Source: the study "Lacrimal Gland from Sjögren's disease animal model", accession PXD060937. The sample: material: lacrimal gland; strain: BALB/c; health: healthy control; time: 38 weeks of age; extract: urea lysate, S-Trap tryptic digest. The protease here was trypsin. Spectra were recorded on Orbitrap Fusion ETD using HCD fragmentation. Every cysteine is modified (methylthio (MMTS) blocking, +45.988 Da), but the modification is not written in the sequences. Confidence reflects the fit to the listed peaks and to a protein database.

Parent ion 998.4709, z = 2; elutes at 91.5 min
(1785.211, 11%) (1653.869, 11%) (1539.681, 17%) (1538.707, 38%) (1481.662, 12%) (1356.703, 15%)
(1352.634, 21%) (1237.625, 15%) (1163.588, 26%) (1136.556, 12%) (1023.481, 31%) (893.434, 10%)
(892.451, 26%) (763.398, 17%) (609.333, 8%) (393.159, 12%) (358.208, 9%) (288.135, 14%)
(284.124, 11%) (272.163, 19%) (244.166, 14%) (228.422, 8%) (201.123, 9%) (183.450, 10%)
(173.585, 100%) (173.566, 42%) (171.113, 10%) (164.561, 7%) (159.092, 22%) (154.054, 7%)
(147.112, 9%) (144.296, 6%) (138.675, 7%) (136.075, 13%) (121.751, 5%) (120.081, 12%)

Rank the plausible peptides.
1. GITWGEDTLMEYLENPK	99%

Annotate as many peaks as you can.
147.11 (y1); 244.17 (y2); 358.21 (y3); 763.40 (y6); 892.45 (y7); 1023.48 (y8); 1136.56 (y9); 1237.63 (y10); 1352.63 (y11); 1481.66 (y12); 1538.71 (y13); 171.11 (b2); 272.16 (b3); 288.14 (int(TW)); 136.08 (immonium Y); 159.09 (immonium W)

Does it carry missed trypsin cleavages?
It has none.

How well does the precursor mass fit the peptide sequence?
The m/z should be 998.4720 in theory, so the error is -1.2 ppm.